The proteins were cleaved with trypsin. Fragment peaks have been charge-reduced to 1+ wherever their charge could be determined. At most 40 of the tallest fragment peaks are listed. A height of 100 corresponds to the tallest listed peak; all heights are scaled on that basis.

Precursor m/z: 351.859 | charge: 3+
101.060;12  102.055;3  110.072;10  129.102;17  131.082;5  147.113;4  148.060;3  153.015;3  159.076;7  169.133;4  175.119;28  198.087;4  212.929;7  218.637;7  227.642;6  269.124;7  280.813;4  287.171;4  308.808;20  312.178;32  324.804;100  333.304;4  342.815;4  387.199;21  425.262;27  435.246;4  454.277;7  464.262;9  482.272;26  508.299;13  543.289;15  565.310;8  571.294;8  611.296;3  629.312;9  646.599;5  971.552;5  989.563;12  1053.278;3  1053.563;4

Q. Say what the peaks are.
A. 102.055 (a1), 110.072 (imm H), 175.119 (y1), 269.124 (b2-NH3), 312.178 (y2), 425.262 (y3), 454.277 (a4), 464.262 (b4-H2O), 482.272 (b4), 508.299 (y4-CH4SO), 565.310 (b5-CH4SO), 611.296 (b5-H2O), 629.312 (b5), 1053.563 (parent)

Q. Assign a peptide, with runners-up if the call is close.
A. ERPVM[+15.9949]IHR - 98%

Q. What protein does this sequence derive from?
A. threonine--tRNA ligase (LOC104241330, A0A1U7Y6Y6, Nicotiana sylvestris), residues 594 to 601 (other genes whose proteins hold it: 5).

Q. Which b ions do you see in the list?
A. b4 and b5.

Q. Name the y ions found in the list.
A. y1, y2 and y3.